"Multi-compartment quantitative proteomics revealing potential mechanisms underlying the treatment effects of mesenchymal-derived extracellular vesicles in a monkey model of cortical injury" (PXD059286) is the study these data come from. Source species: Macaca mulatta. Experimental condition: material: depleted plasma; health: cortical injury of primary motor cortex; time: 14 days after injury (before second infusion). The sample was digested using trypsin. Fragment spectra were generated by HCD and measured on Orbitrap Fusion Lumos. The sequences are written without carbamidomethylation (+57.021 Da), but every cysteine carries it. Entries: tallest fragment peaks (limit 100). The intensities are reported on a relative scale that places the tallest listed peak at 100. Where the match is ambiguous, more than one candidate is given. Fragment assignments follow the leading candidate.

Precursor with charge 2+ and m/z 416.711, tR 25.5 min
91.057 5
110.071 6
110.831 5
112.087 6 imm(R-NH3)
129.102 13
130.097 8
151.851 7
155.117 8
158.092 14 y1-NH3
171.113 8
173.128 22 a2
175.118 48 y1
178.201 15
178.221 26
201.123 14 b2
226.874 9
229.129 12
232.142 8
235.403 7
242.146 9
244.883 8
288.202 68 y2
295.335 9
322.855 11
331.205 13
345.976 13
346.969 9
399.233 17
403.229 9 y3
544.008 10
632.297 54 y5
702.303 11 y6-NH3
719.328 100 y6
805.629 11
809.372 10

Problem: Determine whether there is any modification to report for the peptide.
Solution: No, nothing to report.

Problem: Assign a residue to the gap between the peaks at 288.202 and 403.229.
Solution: A gap of 115.027 fits aspartate (D), residue mass 115.027.

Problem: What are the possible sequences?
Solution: LSNDDLR (prob. 98%)

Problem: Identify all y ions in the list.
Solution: y1, y2, y3, y5 and y6.